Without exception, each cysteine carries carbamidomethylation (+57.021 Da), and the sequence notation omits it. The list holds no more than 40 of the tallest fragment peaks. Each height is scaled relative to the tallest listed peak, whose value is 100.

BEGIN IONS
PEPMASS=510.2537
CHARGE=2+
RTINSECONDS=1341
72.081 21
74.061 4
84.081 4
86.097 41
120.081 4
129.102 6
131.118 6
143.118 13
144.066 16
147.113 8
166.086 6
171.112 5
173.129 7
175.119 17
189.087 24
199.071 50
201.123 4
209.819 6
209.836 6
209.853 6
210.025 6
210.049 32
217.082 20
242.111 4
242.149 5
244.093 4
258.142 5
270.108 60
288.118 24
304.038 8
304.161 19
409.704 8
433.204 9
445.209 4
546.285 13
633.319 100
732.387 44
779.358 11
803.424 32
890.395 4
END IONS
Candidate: DTAVSLEER
Reliability: firm, 99%
Other possibilities: none
Calculated mass: 1018.4931 Da | Mass error: -0.3 ppm | Share of listed intensity explained: 77% | Cleavages seen: 7 of 8 | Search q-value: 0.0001 | Protein match: Glutaredoxin domain-containing protein (TGME49_238070, A0A125YM83) | Taxon: Toxoplasma gondii | Stretches of unproven order: D1-T2
Fragment matches:
m/z 72.08: immonium V
m/z 74.06: immonium T
m/z 86.10: immonium L/I
m/z 143.12: internal AV-28
m/z 171.11: internal AV
m/z 173.13: internal SL-28
m/z 175.12: y1
m/z 189.09: a2
m/z 199.07: b2-18
m/z 201.12: internal SL
m/z 217.08: b2
m/z 258.14: internal AVS
m/z 270.11: b3-18
m/z 288.12: b3
m/z 304.16: y2
m/z 433.20: y3
m/z 546.29: y4
m/z 633.32: y5
m/z 732.39: y6
m/z 803.42: y7

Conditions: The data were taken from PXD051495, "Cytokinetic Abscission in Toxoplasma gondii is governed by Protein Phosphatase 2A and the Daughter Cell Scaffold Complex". Sample: Toxoplasma gondii. Digestion of the proteins employed trypsin. Recorded on Q Exactive HF.